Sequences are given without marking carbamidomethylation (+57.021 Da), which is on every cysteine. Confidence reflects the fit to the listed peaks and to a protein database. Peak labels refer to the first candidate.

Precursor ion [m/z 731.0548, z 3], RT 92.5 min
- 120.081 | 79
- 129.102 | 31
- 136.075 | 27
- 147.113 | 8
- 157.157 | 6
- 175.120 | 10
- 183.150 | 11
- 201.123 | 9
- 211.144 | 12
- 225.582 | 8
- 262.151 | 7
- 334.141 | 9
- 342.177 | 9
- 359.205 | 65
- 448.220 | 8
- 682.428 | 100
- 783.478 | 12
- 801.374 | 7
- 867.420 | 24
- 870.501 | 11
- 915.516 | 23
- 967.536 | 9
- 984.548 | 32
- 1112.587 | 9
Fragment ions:
175.120	y1
262.151	y2
359.205	y3
682.428	y6
783.478	y7
870.501	y8
984.548	y9
448.220	b5
342.177	y3-NH3
967.536	y9-NH3
183.150	int. PL-CO
211.144	int. PL
120.081	imm. F
Putative peptide: FGSGVAAASAFLQNSTPLIPSR
Conf.: probable, 90%
PTMs: none
Molecular formula: C98H155N27O30
Error: -0.3 ppm
Backbone bonds with an ion: 8 of 21
Protein: alanine--glyoxylate transaminase (LOC101055519, G8Z261)
Location: 379-400
Neutral mass: 2190.143 Da

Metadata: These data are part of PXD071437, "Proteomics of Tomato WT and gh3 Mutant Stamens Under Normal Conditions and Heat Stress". Biological source: Solanum lycopersicum. The sample: strain: Micro-Tom; material: stamens from 10 mm floral buds. Cleavage enzyme: trypsin. The mass spectrometer used for acquisition was Q Exactive.